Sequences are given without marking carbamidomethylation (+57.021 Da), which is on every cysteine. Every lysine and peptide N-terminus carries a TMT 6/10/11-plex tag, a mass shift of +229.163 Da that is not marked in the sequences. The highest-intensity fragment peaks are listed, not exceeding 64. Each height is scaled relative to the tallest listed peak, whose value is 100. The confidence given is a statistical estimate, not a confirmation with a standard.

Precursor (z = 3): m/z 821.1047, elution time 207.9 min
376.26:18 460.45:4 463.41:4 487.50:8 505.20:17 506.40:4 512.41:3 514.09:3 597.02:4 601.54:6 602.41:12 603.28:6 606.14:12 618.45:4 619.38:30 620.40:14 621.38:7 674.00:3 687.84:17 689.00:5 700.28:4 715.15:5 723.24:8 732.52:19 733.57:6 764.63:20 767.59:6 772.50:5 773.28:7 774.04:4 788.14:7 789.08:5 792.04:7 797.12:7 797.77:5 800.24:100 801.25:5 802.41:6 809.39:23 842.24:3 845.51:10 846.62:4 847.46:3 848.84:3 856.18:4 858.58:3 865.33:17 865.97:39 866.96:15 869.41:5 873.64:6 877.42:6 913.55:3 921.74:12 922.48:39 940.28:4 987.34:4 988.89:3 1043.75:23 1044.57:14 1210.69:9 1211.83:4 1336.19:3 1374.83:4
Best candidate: TIS[Phospho]AQDTLAYATALLNEK, 0.45; TISAQDT[Phospho]LAYATALLNEK, 0.30; T[Phospho]ISAQDTLAYATALLNEK, 0.10; something else, 0.15
The fragments leave the site open.
From protein: Ubiquitin carboxyl-terminal hydrolase 24 (Usp24, B1AY13); Observed mass: 2460.292 Da
Explained peaks, assuming the first: {"b13-H2O 2+": 800.24, "y3": 619.38, "b13 2+": 809.39, "b17 2+": 1043.75, "b12-H2O 2+": 764.63, "y4": 732.52, "y1": 376.26, "y2": 505.20, "b14 2+": 865.33, "y3 M+1": 620.40, "y3-NH3": 602.41, "b9 2+": 606.14, "b15 2+": 921.74, "y5": 845.51, "b9": 1210.69, "y3-NH3 M+1": 603.28, "y4 M+1": 733.57, "y5 M+1": 846.62, "y2 M+1": 506.40, "b9 M+1": 1211.83, "b11-H3PO4 2+": 674.00}

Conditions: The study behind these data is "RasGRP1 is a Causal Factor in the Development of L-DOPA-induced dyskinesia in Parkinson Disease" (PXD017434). The biological material was derived from Mus musculus. The sample: material: striatum; treatment: L-DOPA; extract: phosphopeptide enrichment (Fe-NTA). The sample was digested using trypsin. Setup: Orbitrap Fusion, CID. Fragment m/z values are accurate only to about 0.5.